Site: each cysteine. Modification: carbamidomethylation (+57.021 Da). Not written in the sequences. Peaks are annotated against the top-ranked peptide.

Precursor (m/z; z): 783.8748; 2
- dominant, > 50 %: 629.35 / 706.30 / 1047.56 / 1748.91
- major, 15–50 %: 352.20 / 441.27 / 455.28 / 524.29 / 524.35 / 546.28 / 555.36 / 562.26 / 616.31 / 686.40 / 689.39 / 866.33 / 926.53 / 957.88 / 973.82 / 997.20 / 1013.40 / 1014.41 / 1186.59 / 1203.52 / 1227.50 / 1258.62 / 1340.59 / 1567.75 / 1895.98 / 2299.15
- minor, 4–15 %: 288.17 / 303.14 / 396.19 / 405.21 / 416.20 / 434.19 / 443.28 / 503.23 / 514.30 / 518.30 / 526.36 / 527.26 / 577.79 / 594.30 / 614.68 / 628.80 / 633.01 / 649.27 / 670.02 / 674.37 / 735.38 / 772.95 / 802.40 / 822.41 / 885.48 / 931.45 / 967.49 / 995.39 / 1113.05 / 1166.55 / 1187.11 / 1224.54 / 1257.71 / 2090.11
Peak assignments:
303.14	y2 +HF
434.19	y3 +M
649.27	y5 +SQ
706.30	y6 +G
866.33	y7 +C
1013.40	y8 +F
1227.50	y10 +DV
1340.59	y11 +L
455.28	b4
995.39	y8-H2O
441.27	int. ILDV
Rank 1: LILDVFCGSQMHF 0.99
Modified residues: only the fixed ones; Precursor mass error: -1.3 ppm; Matched intensity: 23%; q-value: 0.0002; Taxon: Homo sapiens; Measured neutral mass: 1565.735 Da

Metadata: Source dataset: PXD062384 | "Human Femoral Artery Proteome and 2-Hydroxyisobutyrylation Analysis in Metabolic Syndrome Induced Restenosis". The biological source of the sample is Homo sapiens. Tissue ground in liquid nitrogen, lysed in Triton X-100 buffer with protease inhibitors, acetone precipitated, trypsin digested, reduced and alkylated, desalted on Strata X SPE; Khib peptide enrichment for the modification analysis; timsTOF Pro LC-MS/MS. Proteins were subjected to digestion with trypsin. What were the spectra measured on? timsTOF Pro. The peak lists were processed by MaxQuant, which moves fragments of known charge to their 1+ m/z.